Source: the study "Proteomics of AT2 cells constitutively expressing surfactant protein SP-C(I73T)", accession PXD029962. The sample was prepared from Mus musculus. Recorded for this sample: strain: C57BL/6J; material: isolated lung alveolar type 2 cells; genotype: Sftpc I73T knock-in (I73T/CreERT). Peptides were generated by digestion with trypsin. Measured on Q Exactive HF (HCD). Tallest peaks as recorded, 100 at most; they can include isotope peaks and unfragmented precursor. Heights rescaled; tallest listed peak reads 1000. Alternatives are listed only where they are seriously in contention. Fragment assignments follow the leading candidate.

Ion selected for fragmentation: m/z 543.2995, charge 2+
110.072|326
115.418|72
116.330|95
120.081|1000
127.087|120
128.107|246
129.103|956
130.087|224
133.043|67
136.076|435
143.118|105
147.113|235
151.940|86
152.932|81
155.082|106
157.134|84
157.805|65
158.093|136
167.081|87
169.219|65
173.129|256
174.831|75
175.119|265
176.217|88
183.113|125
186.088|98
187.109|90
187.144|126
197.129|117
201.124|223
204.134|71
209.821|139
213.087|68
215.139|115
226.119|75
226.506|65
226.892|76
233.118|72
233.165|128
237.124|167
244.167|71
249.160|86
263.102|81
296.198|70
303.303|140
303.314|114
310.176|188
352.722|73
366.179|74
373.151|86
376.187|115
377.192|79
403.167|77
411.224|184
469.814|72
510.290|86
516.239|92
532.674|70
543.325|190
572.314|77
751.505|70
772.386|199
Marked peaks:
y1 +K: 147.113
y2 +Y: 310.176
y3 +T: 411.224
y4 +V: 510.290
y6 +FD: 772.386
b2 +VT: 201.124
y1-H2O: 129.103
y1-NH3: 130.087
b2-H2O: 183.113
b3-H2O: 296.198
a2: 173.129
int(LFD): 376.187
immonium F: 120.081
immonium Y: 136.076
Interpretation: VTLFDVTYK
P(correct): 99%
Formula: C52H80N10O15 | Precursor mass error: +3.7 ppm | Bond coverage: 6 of 8 | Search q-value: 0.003 | From protein: Nephrocystin-4 (Nphp4, P59240) | Position in protein: 60-68 | Organism: Mus musculus | Order not shown by the fragments: V1-T2, F4-D5